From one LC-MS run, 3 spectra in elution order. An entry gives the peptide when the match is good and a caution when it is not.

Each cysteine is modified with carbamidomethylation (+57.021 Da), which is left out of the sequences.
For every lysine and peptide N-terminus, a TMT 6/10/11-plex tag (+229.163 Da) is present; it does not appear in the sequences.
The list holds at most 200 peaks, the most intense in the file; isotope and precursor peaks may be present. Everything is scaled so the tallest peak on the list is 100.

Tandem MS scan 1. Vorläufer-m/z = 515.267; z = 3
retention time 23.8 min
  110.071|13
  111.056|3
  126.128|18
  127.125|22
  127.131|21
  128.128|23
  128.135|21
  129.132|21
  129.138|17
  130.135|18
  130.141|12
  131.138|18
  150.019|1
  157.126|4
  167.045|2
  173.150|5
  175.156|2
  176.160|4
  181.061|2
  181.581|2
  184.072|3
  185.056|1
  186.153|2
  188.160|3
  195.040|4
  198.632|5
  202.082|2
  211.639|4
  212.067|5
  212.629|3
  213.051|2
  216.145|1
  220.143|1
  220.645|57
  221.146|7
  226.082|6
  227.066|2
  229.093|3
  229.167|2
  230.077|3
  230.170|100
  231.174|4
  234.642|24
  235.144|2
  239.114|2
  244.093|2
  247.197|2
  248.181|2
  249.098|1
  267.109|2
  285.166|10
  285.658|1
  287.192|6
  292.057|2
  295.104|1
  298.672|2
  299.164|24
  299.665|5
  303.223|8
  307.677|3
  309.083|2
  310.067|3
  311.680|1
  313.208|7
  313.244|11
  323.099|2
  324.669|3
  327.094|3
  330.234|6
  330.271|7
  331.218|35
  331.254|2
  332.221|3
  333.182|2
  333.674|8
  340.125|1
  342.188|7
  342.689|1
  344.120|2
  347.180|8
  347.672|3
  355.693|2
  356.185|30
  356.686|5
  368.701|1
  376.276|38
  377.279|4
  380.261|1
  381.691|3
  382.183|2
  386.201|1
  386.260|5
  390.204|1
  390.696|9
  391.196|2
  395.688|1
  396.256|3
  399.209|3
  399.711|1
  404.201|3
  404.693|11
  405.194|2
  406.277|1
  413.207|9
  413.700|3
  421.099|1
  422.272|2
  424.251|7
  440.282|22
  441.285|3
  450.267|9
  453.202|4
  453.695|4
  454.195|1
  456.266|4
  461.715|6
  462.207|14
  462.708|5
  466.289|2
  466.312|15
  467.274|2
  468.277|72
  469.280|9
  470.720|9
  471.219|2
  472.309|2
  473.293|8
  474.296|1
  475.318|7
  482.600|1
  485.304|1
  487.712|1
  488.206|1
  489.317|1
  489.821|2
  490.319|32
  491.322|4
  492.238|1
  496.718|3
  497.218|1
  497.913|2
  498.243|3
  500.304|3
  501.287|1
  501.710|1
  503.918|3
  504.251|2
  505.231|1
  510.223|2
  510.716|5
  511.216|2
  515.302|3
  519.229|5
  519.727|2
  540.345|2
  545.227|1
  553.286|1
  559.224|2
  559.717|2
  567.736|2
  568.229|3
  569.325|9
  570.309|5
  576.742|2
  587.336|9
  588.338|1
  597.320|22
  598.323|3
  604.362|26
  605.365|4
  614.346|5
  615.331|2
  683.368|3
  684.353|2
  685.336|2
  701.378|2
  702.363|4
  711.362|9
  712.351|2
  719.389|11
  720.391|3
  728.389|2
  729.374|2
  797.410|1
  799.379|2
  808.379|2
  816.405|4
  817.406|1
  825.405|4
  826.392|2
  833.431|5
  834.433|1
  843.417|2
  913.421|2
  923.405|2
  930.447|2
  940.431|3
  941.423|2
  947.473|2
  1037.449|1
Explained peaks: intact tag at 230.170 | b2+ at 468.277 | y1+ at 376.276 | b1+ at 331.218 | y2+ at 490.319 | b4++ at 356.185 | y3+ at 604.362 | b3++ at 299.164 | b2++ at 234.642 | tag reporter at 128.128 | b3+ at 597.320 | a2+ at 440.282 | tag reporter at 127.125 | tag reporter at 127.131 | tag reporter at 129.132 | tag reporter at 128.135 | tag reporter at 126.128 | tag reporter at 130.135 | tag reporter at 131.138 | tag reporter at 129.138 | b6-NH3++ at 462.207 | immonium H at 110.071 | tag reporter at 130.141 | y4+ at 719.389 | b5-NH3++ at 404.693 | b2-H2O+ at 450.267 | a3+ at 569.325 | b4+ at 711.362 | b6++ at 470.720 | b2+ isotope at 469.280 | b5++ at 413.207 | y3-NH3+ at 587.336 | a1+ at 303.223 | b4-H2O++ at 347.180 | y2-NH3+ at 473.293 | EN-H2O internal at 226.082 | b6-H2O++ at 461.715 | b4++ isotope at 356.686 | b6-NH3++ isotope at 462.708 | y5+ at 833.431 | b7-NH3++ at 519.229 | b3++ isotope at 299.665 | y4-NH3+ at 702.363 | y2+ isotope at 491.322 | y5-NH3+ at 816.405 | intact tag isotope at 231.174 | y3+ isotope at 605.365 | b5+ at 825.405 | y1+ isotope at 377.279 | b3+ isotope at 598.323 | ND internal at 230.077 | NN internal at 229.093 | b6+ at 940.431 | b5-H2O++ at 404.201 | b4-NH3++ at 347.672 | b1+ isotope at 332.221 | y4+ isotope at 720.391 | a2+ isotope at 441.285 | a4+ at 683.368 | b6++ isotope at 471.219 | HE internal at 267.109 | y8+++ at 405.194 | y2-H2O+ at 472.309 | b2++ isotope at 235.144 | y6-NH3+ at 930.447 | b5-NH3+ at 808.379 | y4-H2O+ at 701.378 | NND internal at 344.120 | b6-NH3+ at 923.405 | HE-CO internal at 239.114 | EN internal at 244.093 | y6+ at 947.473 | b7-NH3++ isotope at 519.727 | ND-CO internal at 202.082 | a5+ at 797.410 | b7-NH3+ at 1037.449 | y5-NH3+ isotope at 817.406 | y5+ isotope at 834.433 | y2-NH3+ isotope at 474.296 | y3-NH3+ isotope at 588.338 | HE-H2O internal at 249.098
Top hit: THENNDNNK
Probability correct: 0.99
Monoisotopic mass: 1542.7792 Da; Backbone bonds with an ion: 8 of 8; Neutral mass: 1542.779 Da

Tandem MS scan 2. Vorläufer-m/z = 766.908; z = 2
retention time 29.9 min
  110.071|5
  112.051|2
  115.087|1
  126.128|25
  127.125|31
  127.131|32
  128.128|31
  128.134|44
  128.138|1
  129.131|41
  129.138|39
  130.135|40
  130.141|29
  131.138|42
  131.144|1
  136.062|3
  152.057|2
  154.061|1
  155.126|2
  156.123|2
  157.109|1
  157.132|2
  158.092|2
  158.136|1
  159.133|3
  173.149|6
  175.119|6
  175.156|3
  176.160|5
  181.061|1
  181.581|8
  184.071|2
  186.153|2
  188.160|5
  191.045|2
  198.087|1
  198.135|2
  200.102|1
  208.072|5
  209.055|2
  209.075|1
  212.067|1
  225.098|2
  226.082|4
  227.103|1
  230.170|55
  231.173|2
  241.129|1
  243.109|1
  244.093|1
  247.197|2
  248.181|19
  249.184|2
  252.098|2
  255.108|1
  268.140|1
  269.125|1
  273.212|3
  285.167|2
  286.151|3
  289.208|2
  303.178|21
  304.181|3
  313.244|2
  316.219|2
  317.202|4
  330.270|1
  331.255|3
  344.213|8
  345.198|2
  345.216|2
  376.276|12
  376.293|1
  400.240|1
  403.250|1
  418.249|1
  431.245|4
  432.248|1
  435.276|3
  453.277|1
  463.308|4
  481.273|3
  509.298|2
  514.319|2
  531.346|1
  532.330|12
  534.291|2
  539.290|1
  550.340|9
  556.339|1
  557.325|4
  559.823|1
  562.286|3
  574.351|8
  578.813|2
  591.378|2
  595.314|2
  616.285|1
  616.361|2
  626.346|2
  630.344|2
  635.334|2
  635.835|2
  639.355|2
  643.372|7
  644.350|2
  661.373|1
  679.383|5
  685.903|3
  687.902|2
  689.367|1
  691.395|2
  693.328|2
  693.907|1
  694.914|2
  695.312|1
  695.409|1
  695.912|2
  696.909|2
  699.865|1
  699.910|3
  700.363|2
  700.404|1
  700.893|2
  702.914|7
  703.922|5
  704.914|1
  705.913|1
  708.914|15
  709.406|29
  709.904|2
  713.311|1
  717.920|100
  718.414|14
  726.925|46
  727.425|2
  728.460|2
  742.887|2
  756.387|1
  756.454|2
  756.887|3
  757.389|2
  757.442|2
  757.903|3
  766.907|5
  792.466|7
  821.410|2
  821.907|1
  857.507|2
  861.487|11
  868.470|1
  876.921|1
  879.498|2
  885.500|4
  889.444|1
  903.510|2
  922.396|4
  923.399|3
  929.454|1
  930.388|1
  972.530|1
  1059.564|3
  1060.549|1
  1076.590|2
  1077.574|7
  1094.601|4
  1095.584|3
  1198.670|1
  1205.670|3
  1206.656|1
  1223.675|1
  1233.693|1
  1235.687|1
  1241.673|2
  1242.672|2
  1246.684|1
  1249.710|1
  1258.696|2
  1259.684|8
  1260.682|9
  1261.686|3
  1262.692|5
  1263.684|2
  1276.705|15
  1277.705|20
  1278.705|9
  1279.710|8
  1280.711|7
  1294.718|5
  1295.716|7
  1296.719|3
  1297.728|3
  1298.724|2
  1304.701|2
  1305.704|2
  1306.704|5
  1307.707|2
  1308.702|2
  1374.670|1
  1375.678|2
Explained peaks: prec-H3PO4++ at 717.920 | intact tag at 230.170 | tag reporter at 128.134 | tag reporter at 131.138 | tag reporter at 129.131 | tag reporter at 130.135 | tag reporter at 129.138 | tag reporter at 127.131 | tag reporter at 127.125 | tag reporter at 128.128 | tag reporter at 130.141 | tag reporter at 126.128 | y3-H2O+ at 532.330 | y1+ at 376.276 | y6-H3PO4+ at 861.487 | y3+ at 550.340 | b3+ at 574.351 | b4-H3PO4+ at 643.372 | y5+ at 792.466 | prec++ at 766.907 | y4+ at 679.383 | b1+ at 317.202 | y2+ at 463.308 | y6-H3PO4++ at 431.245 | b6-H3PO4+ at 885.500 | b3-NH3+ at 557.325 | prec-H2O++ at 757.903 | b8-H3PO4+ at 1059.564 | intact tag isotope at 231.173 | y7-H3PO4++ at 509.298 | a1+ at 289.208 | b5-H3PO4+ at 756.454 | y8-H3PO4++ at 559.823 | tag reporter at 131.144 | b2+ at 418.249 | y4-H2O+ at 661.373 | b2-H2O+ at 400.240 | b7-H3PO4+ at 972.530 | b3-H2O+ at 556.339 | tag reporter at 128.138
Top hit: STRS[Phospho]IESSK
Probability correct: 0.99
Monoisotopic mass: 1531.8013 Da; Backbone bonds with an ion: 8 of 8; Neutral mass: 1531.801 Da

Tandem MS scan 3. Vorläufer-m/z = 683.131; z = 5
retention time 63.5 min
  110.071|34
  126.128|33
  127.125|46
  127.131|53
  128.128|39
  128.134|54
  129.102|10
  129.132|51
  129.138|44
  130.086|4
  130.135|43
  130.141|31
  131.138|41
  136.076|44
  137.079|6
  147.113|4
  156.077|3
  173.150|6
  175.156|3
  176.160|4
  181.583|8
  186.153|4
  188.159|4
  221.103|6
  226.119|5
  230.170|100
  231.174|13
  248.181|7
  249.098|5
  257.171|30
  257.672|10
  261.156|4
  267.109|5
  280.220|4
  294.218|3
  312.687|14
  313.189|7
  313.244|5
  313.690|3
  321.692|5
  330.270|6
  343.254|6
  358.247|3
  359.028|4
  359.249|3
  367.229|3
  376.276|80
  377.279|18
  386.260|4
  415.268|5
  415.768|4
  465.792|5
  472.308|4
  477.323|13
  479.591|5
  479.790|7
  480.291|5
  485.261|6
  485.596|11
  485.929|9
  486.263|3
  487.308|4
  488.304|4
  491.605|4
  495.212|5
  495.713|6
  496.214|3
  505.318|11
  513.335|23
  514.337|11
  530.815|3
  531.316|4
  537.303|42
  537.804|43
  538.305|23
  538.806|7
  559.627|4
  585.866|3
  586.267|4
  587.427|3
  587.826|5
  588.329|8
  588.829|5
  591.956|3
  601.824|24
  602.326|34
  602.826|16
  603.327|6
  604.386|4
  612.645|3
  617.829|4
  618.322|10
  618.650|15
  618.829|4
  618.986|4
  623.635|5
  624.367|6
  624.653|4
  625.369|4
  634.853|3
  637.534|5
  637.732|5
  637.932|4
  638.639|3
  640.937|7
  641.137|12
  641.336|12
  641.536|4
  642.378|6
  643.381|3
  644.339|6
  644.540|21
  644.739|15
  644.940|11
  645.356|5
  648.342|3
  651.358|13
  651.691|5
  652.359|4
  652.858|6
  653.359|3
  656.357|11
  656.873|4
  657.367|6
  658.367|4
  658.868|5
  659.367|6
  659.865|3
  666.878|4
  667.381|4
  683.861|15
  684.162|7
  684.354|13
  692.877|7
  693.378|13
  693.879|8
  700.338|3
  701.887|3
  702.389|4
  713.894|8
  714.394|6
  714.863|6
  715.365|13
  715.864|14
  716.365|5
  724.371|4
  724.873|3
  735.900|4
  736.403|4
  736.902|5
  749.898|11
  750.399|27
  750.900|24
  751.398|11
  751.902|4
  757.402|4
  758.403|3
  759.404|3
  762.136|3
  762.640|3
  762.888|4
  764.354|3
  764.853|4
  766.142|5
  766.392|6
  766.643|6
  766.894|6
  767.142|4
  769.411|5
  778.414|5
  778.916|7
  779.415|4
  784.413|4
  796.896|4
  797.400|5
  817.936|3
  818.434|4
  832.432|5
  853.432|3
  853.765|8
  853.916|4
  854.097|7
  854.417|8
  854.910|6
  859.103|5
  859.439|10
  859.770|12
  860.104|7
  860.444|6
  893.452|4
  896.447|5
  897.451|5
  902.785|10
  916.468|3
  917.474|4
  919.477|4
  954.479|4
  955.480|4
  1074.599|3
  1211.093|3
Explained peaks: intact tag at 230.170 | y1+ at 376.276 | tag reporter at 128.134 | tag reporter at 127.131 | tag reporter at 129.132 | tag reporter at 127.125 | immonium Y at 136.076 | tag reporter at 129.138 | b5++ isotope at 537.804 | tag reporter at 130.135 | b5++ at 537.303 | tag reporter at 131.138 | tag reporter at 128.128 | b6++ isotope at 602.326 | immonium H at 110.071 | tag reporter at 126.128 | tag reporter at 130.141 | y2++ at 257.171 | b6++ at 601.824 | y2+ at 513.335 | b5++ 2nd isotope at 538.305 | y1+ isotope at 377.279 | b6++ 2nd isotope at 602.826 | y3-H2O++ at 312.687 | intact tag isotope at 231.174 | b9-H3PO4++ at 749.898 | y2+ isotope at 514.337 | y2++ isotope at 257.672 | y8-NH3++ at 713.894 | y5-NH3+ at 854.417 | y3-H2O++ isotope at 313.189 | b4++ at 479.790 | b8-H3PO4++ at 692.877 | b5++ 3rd isotope at 538.806 | y9-NH3++ isotope at 778.916 | y3+ at 642.378 | y8-NH3++ isotope at 714.394 | b6++ 3rd isotope at 603.327 | y3-H2O+ at 624.367 | immonium Y isotope at 137.079 | y3++ at 321.692 | b4++ isotope at 480.291 | y9-NH3++ at 778.414 | b3++ at 415.268 | y6-H2O+ isotope at 955.480 | y9-NH3++ 2nd isotope at 779.415 | y4+ at 757.402 | y7-NH3++ at 656.873 | y6-H2O+ at 954.479 | b3++ isotope at 415.768 | y3-H2O+ isotope at 625.369 | y3-H2O++ 2nd isotope at 313.690 | y3+ isotope at 643.381 | y1-NH3+ at 359.249 | b1+ at 587.427 | b2++ at 358.247 | y4+ isotope at 758.403 | y5-H2O+ at 853.432 | b1++ at 294.218
Top hit: KQNEDEIS[Phospho]NY[Phospho]ENKTNDEHK
Probability correct: 0.55
Other possibilities: KQNEDEIS[Phospho]NYENKT[Phospho]NDEHK - 0.40
Neutral mass: 3410.619 Da

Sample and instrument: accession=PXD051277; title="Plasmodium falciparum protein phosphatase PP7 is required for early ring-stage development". Material from Plasmodium falciparum 3D7 was analysed. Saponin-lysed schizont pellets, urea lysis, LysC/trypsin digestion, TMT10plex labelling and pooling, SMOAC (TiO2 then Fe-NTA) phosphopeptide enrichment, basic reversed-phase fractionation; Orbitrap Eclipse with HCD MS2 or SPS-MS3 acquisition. Sample details: strain: 3D7 DiCre PP7-HA:loxP; material: schizonts (saponin-lysed parasite pellet); medium: RPMI 1640 with Albumax II in human erythrocytes; extract: SMOAC phosphopeptide enrichment, basic reversed-phase fractionation; tmt channels: vehicle (DMSO) vs rapamycin-induced PP7 disruption, 5 each; fraction: fraction 4. The protease here was trypsin. Acquisition details: instrument Orbitrap Eclipse, fragmentation HCD.